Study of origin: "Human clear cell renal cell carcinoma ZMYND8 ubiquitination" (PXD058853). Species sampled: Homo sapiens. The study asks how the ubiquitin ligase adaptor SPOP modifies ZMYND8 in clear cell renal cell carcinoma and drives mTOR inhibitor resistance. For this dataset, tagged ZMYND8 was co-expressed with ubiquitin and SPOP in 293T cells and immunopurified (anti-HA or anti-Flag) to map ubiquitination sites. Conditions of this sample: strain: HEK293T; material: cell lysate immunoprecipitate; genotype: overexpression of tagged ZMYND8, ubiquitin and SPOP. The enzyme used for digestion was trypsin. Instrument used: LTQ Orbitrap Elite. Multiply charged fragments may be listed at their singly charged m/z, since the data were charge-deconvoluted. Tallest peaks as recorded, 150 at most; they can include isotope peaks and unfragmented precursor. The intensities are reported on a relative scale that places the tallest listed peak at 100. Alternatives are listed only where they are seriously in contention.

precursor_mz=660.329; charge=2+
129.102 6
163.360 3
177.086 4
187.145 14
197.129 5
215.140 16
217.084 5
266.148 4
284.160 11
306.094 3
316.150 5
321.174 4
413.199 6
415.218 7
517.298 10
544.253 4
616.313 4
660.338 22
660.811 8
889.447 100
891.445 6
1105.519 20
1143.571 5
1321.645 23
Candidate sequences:
1) LTSEPMGSPVSSK (confidence 90%)
Modified residues: none
Molecular formula: C55H94N14O21S
Backbone bonds with an ion: 4 of 12
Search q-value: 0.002
Source protein: Ataxin-2-like protein (ATXN2L, Q8WWM7)
Position in protein: 587-599
Neutral mass: 1318.643 Da
Stretches of unproven order: L1-T2, S3-E4, P5-S8, P9-V10, S11-K13
Assignments:
y1-H2O: 129.102
a2: 187.145
b2-H2O: 197.129
b2: 215.140
int SE: 217.084
b3-H2O: 284.160
y3: 321.174
b4-H2O: 413.199
y5: 517.298
y11-H2O++: 544.253
y9: 889.447
y11: 1105.519